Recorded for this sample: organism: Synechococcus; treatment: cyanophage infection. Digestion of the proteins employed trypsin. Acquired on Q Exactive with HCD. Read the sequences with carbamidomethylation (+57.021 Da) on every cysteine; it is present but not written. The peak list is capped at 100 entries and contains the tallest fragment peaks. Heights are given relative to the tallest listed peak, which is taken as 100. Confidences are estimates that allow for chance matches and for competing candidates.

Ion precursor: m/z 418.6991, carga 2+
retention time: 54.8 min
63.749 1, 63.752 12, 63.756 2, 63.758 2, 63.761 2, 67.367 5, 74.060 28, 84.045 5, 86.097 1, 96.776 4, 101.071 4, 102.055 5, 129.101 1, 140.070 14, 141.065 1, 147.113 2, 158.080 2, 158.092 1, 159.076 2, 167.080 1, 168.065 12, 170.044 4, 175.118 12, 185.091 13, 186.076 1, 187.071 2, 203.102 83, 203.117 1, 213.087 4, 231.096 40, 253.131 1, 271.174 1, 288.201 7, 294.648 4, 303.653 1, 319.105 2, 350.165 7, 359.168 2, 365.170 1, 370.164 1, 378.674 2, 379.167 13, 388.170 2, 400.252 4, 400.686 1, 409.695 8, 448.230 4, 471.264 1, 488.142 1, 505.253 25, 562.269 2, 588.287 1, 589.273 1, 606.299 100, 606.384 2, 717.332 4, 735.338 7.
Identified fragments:
y1 +R	175.118
y2 +L	288.201
y3 +C	448.230
y4 +G	505.253
y4²⁺	253.131
y5 +T	606.299
y5²⁺	303.653
y6 +E	735.338
b2 +TE	231.096
y1-NH3	158.092
y2-NH3	271.174
y5-H2O	588.287
y5-NH3	589.273
y5-H2O²⁺	294.648
y6-H2O	717.332
y6-H2O²⁺	359.168
b2-H2O	213.087
a1	74.060
a2	203.102
prec-H2O²⁺	409.695
int(TG-H2O)	141.065
int(TG)	159.076
int(TGC)	319.105
imm(E-H2O)	84.045
imm(L/I)	86.097
imm(E)	102.055
Top hit: TETGCLR
Certainty: 0.99
Formula: C32H57N11O13S; Calculated monoisotopic mass: 835.3858 Da; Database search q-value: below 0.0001; Measured neutral mass: 835.384 Da; Order not fixed by the main ion series: none